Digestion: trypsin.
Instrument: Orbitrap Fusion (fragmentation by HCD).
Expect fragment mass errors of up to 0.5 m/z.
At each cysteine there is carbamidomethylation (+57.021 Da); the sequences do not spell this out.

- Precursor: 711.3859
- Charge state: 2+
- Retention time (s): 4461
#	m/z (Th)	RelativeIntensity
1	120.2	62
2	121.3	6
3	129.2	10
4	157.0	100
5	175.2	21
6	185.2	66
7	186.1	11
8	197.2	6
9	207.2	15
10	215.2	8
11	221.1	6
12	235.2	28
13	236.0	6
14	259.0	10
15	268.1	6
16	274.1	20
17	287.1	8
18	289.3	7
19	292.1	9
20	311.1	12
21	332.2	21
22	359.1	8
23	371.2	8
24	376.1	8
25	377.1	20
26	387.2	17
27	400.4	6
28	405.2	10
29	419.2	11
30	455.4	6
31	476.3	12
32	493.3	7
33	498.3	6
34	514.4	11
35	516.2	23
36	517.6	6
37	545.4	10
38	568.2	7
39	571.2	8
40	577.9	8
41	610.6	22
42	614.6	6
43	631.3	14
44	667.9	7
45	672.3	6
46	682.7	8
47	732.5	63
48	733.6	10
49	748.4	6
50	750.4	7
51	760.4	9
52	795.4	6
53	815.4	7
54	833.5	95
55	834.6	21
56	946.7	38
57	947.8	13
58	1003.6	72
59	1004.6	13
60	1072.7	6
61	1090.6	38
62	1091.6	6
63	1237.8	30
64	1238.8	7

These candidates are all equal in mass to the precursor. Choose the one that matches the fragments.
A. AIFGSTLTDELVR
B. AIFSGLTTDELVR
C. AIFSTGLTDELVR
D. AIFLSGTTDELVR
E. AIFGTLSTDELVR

B
The matched b and y ions number 14 for A, 16 for B, 13 for C, 12 for D and 12 for E.

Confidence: 99%
Peak assignments: 175.2 [y1] | 274.1 [y2] | 387.2 [y3] | 516.2 [y4] | 631.3 [y5] | 732.5 [y6] | 833.5 [y7] | 946.7 [y8] | 1003.6 [y9] | 1090.6 [y10] | 1237.8 [y11] | 185.2 [b2] | 332.2 [b3] | 419.2 [b4] | 476.3 [b5] | 498.3 [y4-18] | 815.4 [y7-18] | 1072.7 [y10-18] | 571.2 [b6-18] | 672.3 [b7-18] | 157.0 [a2 or y1-18] | 120.2 [immonium F] | 733.6 [y6 13C] | 834.6 [y7 13C] | 947.8 [y8 13C] | 1004.6 [y9 13C] | 1091.6 [y10 13C] | 1238.8 [y11 13C]